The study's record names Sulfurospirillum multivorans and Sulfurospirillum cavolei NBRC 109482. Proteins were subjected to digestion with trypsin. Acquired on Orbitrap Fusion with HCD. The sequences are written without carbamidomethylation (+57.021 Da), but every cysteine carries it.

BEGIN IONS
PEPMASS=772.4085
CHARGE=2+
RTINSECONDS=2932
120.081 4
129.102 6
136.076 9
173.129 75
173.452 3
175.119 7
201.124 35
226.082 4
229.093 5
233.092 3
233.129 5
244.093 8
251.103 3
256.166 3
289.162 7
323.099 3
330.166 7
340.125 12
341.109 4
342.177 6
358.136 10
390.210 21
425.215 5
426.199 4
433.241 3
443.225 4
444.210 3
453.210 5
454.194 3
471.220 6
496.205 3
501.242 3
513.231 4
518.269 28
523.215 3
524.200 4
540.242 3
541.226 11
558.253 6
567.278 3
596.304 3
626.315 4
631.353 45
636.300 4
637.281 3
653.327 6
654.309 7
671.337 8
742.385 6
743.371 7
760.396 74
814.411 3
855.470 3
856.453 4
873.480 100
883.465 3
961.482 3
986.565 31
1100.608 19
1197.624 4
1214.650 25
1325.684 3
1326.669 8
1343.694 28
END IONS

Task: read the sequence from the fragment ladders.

Precursor m/z 772.4085 at 2+ works out to 1542.802 Da neutral mass.

y ladder as read from the C-terminus, with water plus a proton (19.018) as the base:
y1 175.119: +156.101 = R
y2 289.162: +114.043 = N
y3 390.210: +101.048 = T
y4 518.269: +128.059 = Q
y5 631.353: +113.084 = L/I
y6 760.396: +129.043 = E
y7 873.480: +113.084 = L/I
y8 986.565: +113.085 = L/I
y9 1100.608: +114.043 = N
y10 1214.650: +114.042 = N
y11 1343.694: +129.044 = E
Step from the last y ion to MH+: 200.12 = a gap consistent with L/I + S, or T + V

In the b series, reading runs from the N-terminus and begins at a proton (1.007):
b2 201.124: +200.117 = a gap consistent with L/I + S, or T + V
b3 330.166: +129.042 = E
b4 444.210: +114.044 = N
b5 558.253: +114.043 = N
b6 671.337: +113.084 = L/I

So far the sequence reads [gap 200.117]ENNLLELQTNR, with masses in place of the unread parts. L is written for L/I.

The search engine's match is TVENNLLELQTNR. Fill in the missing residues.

- TV: calculated 200.116, observed 200.117
The peptide's calculated mass is 1542.800 Da.

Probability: 99%
Fragment annotation: [(873.48, "y7"), (173.13, "a2"), (760.40, "y6"), (631.35, "y5"), (201.12, "b2"), (986.57, "y8"), (518.27, "y4"), (1343.69, "y11"), (1214.65, "y10"), (390.21, "y3"), (1100.61, "y9"), (340.13, "int(ENN-H2O)"), (541.23, "b5-NH3"), (358.14, "int(ENN)"), (1326.67, "y11-NH3"), (671.34, "b6"), (244.09, "int(EN)"), (289.16, "y2"), (654.31, "b6-NH3"), (175.12, "y1"), (330.17, "b3"), (743.37, "y6-NH3"), (558.25, "b5"), (342.18, "int(NNL)"), (471.22, "int(ENNL)"), (742.39, "y6-H2O"), (653.33, "b6-H2O"), (229.09, "int(NN)"), (226.08, "int(EN-H2O)"), (1197.62, "y10-NH3"), (856.45, "y7-NH3"), (426.20, "b4-H2O"), (1325.68, "y11-H2O"), (501.24, "y4-NH3"), (444.21, "b4"), (540.24, "b5-H2O"), (855.47, "y7-H2O")]